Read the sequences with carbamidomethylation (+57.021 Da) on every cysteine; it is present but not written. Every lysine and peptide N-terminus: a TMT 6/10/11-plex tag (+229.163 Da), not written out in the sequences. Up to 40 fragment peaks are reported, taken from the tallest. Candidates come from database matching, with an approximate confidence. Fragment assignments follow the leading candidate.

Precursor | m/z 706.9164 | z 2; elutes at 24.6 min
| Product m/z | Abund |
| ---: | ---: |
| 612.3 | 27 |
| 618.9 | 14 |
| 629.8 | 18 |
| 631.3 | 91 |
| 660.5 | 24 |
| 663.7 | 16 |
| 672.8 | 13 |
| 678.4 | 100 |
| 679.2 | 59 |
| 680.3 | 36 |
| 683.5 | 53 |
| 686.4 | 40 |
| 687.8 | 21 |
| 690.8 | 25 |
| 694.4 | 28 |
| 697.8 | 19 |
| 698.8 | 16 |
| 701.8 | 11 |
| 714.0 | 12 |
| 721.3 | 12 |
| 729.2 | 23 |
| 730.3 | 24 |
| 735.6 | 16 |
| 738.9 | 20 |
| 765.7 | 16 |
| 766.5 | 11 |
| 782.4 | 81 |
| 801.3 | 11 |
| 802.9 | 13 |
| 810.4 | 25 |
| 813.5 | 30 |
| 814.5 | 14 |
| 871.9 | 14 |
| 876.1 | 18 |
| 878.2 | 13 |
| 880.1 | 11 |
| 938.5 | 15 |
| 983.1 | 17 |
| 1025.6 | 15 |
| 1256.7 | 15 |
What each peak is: 612.3 b4 | 631.3 y4 | 683.5 b5 | 697.8 parent-H2O++ | 730.3 y5 | 782.4 b6 | 801.3 y6 | 938.5 y7 | 1025.6 y8
Call: SASHAVPASK [98%]
Monoisotopic mass: 1411.8189 Da | Intensity explained: 32% | Source protein: Optic atrophy 3 protein (OPA3, Q9H6K4) | Precursor neutral mass: 1411.818 Da

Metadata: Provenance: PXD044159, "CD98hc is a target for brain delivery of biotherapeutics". The sample comes from Homo sapiens. The enzyme used for digestion was trypsin. Recorded with CID fragmentation (instrument: Orbitrap Fusion). Fragment masses are of low resolution, good to about 0.5 m/z.